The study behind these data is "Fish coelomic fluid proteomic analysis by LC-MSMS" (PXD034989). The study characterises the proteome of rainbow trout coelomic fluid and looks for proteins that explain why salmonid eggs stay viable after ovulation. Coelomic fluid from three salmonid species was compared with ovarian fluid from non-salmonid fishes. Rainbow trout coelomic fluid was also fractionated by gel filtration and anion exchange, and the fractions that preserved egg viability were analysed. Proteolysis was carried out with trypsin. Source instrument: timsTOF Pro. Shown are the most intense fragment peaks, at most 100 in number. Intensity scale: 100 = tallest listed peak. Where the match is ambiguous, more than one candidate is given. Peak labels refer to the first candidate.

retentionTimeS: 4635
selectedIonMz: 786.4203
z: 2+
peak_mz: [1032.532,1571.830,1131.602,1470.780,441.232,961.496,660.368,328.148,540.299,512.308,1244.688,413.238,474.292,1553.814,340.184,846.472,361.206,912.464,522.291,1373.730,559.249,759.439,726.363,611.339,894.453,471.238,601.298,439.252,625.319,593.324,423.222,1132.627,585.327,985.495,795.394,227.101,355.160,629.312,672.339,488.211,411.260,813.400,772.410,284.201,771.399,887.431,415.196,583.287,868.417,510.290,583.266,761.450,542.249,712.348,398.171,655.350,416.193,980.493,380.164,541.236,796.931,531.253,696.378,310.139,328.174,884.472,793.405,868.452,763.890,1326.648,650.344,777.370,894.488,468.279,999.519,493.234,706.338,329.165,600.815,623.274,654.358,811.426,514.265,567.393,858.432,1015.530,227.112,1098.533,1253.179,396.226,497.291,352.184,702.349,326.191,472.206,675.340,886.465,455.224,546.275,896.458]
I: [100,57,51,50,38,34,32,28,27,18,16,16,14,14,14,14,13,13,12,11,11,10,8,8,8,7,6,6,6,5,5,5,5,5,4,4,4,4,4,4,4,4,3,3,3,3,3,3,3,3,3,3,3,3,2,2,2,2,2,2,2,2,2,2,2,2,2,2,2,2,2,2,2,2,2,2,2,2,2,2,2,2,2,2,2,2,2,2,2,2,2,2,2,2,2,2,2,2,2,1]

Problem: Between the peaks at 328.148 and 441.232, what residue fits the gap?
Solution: The residue mass of leucine or isoleucine (L/I) is 113.084, which matches the gap of 113.084.

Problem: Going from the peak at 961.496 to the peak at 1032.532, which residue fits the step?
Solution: Subtraction gives 71.036, which matches the residue mass of alanine (A) (71.037).

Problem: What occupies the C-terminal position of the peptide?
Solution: Lysine, i.e. K.

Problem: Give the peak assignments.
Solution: {"y(3) +DVK": 361.21, "y(4) +I": 474.29, "y(5) +W": 660.37, "y(6) +V": 759.44, "y(7) +S": 846.47, "y(8) +D": 961.50, "y(9) +A": 1032.53, "y(10) +V": 1131.60, "y(11) +L": 1244.69, "y(12) +E": 1373.73, "y(13) +P": 1470.78, "b(3) +TPE": 328.15, "b(4) +L": 441.23, "b(5) +V": 540.30, "b(6) +A": 611.34, "b(7) +D": 726.36, "b(8) +S": 813.40, "b(9) +V": 912.46, "b(10) +W": 1098.53, "b(12) +ID": 1326.65, "b(3)-H2O": 310.14, "b(4)-H2O": 423.22, "b(5)-H2O": 522.29, "b(6)-H2O": 593.32, "b(8)-H2O": 795.39, "b(9)-H2O": 894.45, "a(4)": 413.24, "a(5)": 512.31, "a(9)": 884.47, "parent": 1571.83, "int. PE": 227.10, "int. PEL": 340.18, "int. WID": 415.20, "int. PELV": 439.25, "int. DSVW": 488.21, "int. PELVA": 510.29, "int. VWID": 514.27, "int. PELVAD": 625.32}

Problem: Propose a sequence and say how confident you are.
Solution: TPELVADSVWIDVK, 99%